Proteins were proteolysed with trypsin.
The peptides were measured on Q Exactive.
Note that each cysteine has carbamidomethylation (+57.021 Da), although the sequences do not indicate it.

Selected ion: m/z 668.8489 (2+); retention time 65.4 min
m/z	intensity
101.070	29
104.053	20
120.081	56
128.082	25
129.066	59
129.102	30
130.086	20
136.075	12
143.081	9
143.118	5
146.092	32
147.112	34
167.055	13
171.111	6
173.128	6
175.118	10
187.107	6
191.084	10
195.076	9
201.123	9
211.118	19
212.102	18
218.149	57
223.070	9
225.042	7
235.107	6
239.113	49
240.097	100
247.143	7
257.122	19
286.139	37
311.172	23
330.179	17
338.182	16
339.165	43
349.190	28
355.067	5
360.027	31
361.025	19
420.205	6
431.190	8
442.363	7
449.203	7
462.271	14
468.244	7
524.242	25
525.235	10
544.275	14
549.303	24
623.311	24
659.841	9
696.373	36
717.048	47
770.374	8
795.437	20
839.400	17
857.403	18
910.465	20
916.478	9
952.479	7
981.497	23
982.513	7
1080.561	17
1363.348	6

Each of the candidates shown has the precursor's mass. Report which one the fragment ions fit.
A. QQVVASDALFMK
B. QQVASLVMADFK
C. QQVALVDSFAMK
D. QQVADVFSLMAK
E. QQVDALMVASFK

Candidate D.

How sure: near certain, 99%
Interpreted peaks: 101.070 [a1], 104.053 [imm M], 120.081 [imm F], 129.102 [y1-H2O], 130.086 [y1-NH3], 143.118 [internal VA-CO], 147.112 [y1], 171.111 [internal VA], 201.123 [y2-NH3], 218.149 [y2], 235.107 [internal FS], 239.113 [b2-H2O], 240.097 [b2-NH3], 247.143 [internal VF], 257.122 [b2], 286.139 [internal VAD], 338.182 [b3-H2O], 339.165 [b3-NH3], 349.190 [y3], 449.203 [internal DVFS], 462.271 [y4], 524.242 [b5-H2O], 525.235 [b5-NH3], 549.303 [y5], 623.311 [b6-H2O], 659.841 [precursor-H2O^2], 696.373 [y6], 770.374 [b7-H2O], 795.437 [y7], 857.403 [b8-H2O], 910.465 [y8], 981.497 [y9], 1080.561 [y10]